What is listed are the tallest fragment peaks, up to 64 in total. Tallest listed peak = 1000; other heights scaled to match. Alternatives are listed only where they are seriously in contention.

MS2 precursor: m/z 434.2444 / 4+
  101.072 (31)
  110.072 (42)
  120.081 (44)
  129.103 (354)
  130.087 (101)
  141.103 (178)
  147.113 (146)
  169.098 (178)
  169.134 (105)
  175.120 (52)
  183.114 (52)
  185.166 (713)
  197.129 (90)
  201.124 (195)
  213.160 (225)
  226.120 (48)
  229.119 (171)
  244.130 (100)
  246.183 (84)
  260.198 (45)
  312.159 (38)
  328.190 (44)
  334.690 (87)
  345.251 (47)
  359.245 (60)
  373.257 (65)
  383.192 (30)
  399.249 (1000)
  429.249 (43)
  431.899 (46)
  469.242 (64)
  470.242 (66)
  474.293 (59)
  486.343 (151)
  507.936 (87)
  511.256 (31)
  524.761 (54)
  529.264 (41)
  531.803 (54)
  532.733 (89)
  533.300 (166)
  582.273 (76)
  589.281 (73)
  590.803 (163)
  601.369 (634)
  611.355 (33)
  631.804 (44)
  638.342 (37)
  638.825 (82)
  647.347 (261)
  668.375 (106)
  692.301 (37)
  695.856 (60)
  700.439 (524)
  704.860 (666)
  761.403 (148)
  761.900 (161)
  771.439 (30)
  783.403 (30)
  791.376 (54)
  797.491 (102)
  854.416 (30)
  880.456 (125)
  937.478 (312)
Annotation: Imm-H = 110.072, y1-H2O = 129.103, y1-NH3 = 130.087, y1 = 147.113, a2 = 185.166, internal LD-CO = 201.124, b2 = 213.160, internal LD = 229.119, internal DK = 244.130, y2 = 246.183, internal VLD = 328.190, y6 2+ = 334.690, y3 = 345.251, y12 3+ = 431.899, y9 2+ = 469.242, y13 3+ = 470.242, y4 = 474.293, y14 3+ = 507.936, y11 2+ = 590.803, y5 = 611.355, y12-H2O 2+ = 638.342, y12 2+ = 647.347, y6 = 668.375, y13-H2O 2+ = 695.856, y13 2+ = 704.860, y14 2+ = 761.403, y14 2+ isotope = 761.900, y7 = 783.403, y8 = 880.456, y9 = 937.478
Suggested sequence: IVLDLDKGPDGHEVVK, firm
Modified residues: none
Molecular formula: C77H128N20O25
Precursor mass error: +7.2 ppm
Explained intensity: 52%
Backbone bonds with an ion: 13 of 15
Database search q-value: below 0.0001
Apparently also in the isolation window: APVDLVVR (2+), giving b2 = 169.098, y1 = 175.120, y3 = 373.257, b4 = 383.192, y4 = 486.343, y5 = 601.369, y6 = 700.439, y7 = 797.491

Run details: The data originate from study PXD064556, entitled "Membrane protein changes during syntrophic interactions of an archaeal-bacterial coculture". Species in the dataset: Nitratidesulfovibrio vulgaris str. Hildenborough and Methanococcus maripaludis S2. The protease used was trypsin. Measured on Orbitrap Exploris 480 (HCD).